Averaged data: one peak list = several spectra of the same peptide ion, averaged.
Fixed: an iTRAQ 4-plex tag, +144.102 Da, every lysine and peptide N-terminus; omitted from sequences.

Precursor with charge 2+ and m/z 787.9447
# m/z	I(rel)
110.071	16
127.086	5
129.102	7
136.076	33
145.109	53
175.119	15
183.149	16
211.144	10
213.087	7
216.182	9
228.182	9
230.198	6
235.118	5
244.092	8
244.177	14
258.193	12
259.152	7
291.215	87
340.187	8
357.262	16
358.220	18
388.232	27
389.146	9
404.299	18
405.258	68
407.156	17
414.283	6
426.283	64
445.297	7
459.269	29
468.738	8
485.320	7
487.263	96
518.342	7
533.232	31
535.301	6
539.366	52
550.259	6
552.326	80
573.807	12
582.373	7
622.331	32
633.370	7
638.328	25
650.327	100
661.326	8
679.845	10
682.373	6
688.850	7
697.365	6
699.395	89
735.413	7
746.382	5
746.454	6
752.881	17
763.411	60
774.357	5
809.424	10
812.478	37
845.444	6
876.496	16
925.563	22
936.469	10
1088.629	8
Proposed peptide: VNEYLIFFNK, 99%
Mods: only the fixed ones
Calculated mass: 1573.8748 Da
Share of listed intensity explained: 66%
Backbone bonds with an ion: 9 of 9
Stretches of unproven order: none
Marked peaks:
| m/z | ion |
|---|---|
| 291.215 | y1+ |
| 405.258 | y2+ |
| 552.326 | y3+ |
| 699.395 | y4+ |
| 812.478 | y5+ |
| 925.563 | y6+ |
| 1088.629 | y7+ |
| 244.177 | b1+ |
| 358.220 | b2+ |
| 487.263 | b3+ |
| 650.327 | b4+ |
| 763.411 | b5+ |
| 876.496 | b6+ |
| 388.232 | y2-NH3+ |
| 535.301 | y3-NH3+ |
| 682.373 | y4-NH3+ |
| 746.382 | b5-NH3+ |
| 216.182 | a1+ |
| 459.269 | a3+ |
| 622.331 | a4+ |
| 735.413 | a5+ |
| 244.092 | NE internal |
| 389.146 | NEY-H2O internal |
| 407.156 | NEY internal |
| 136.076 | imm. Y |
| 145.109 | intact tag |

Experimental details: The sample was taken from Plasmodium falciparum. The technique used to fragment the peptides was HCD.